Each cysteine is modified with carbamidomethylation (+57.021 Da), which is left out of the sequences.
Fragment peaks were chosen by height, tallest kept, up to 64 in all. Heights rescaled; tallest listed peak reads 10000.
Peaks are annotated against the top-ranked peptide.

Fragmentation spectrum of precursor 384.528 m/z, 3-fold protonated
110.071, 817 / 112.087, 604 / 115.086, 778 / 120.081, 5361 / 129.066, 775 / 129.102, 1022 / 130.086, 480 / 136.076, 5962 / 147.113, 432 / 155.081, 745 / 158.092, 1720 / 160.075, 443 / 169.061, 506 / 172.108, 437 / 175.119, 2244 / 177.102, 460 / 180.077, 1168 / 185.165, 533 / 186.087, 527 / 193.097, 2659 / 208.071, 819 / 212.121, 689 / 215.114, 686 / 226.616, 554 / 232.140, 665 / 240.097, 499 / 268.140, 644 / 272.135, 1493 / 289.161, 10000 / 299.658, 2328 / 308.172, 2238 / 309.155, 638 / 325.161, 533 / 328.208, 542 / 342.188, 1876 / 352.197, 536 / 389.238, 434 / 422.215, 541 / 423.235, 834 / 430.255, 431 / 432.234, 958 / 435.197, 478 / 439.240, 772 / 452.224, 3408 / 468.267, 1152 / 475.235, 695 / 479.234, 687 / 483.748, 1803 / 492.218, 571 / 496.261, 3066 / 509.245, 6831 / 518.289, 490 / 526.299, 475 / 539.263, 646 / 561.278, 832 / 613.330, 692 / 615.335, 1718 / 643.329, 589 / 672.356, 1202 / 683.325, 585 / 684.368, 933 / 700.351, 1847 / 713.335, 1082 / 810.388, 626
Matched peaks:
ion	m/z
y1 +R	175.119
y2 +G	232.140
y3 +G	289.161
y4 +Y	452.224
y4^2+	226.616
y5 +G	509.245
y7 +GF	713.335
y8 +P	810.388
y9^2+ +R	483.748
b2 +GQ	186.087
b3 +R	342.188
b4 +P	439.240
b5 +G	496.261
b6 +F	643.329
b7 +G	700.351
y2-NH3	215.114
y3-NH3	272.135
y4-NH3	435.197
y5-NH3	492.218
y9-NH3^2+	475.235
y10-NH3^2+	539.263
b2-NH3	169.061
b3-NH3	325.161
b4-NH3	422.215
b5-NH3	479.234
b7-NH3	683.325
a2	158.092
a5	468.267
a6	615.335
a7	672.356
int PG	155.081
imm. R-NH3	112.087
imm. F	120.081
imm. Y	136.076
ID: GQRPGFGYGGR (prob. 0.99)
Mods: none; Matched intensity: 71%; Observed mass: 1150.562 Da

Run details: Sample species: Homo sapiens. Conditions of this sample: clinical group: histologically normal; time: adult; material: spinal cord; extract: basic reversed-phase peptide fractionation; method: basic reversed-phase fractionation, LTQ Orbitrap Elite; fraction: 22. For these spectra the fragmentation method was HCD.